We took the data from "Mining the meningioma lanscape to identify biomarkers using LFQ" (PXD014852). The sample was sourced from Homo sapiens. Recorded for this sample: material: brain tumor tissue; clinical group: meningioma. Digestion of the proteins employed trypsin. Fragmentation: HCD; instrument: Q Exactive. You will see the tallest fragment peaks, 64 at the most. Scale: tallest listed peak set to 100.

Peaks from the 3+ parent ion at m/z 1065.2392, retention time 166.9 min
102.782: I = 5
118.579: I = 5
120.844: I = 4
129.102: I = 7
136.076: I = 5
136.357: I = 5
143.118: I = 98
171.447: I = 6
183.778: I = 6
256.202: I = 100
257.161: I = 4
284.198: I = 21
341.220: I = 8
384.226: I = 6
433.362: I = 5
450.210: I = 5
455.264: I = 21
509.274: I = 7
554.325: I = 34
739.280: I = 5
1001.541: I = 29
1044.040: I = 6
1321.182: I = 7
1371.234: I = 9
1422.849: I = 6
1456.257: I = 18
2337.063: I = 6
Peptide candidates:
* (cam)-LLGNVLVC(cam)VLAHHFGKEFTPPVQAAYQK | 35%
Ion assignments: y4 = 509.27 | y9 = 1001.54 | b2 = 284.20 | b3 = 341.22 | b4 = 455.26 | y1-H2O = 129.10 | y2-H2O = 257.16 | a1 = 143.12 | a2 = 256.20 | int. LGNV = 384.23 | imm Y = 136.08